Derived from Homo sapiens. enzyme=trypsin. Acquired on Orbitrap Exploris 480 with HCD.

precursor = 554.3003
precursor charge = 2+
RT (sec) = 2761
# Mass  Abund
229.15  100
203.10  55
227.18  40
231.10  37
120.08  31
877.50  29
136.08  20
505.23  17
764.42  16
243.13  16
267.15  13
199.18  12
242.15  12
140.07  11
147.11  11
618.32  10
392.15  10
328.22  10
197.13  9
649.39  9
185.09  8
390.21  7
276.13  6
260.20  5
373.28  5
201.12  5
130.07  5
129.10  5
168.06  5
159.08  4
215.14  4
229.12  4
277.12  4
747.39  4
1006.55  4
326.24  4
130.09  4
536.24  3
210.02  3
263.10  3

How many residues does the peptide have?
9 residues in total.

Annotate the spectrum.
120.08	Imm-F
129.10	y1-18
130.09	y1-17
147.11	y1
203.10	a2
231.10	b2
260.20	y2
373.28	y3
390.21	internal FEL
392.15	internal DFE
505.23	internal ELDF
649.39	y5
747.39	y6-17
764.42	y6
877.50	y7
1006.55	y8

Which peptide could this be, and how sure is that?
#1 TELDFELIK | 99%

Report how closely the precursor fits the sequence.
Since the calculated m/z is 554.3002, the error works out to +0.1 ppm.

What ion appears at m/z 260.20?
m/z 260.20 represents y2, namely the last 2 residues (IK), charge 1+.

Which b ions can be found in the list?
b2.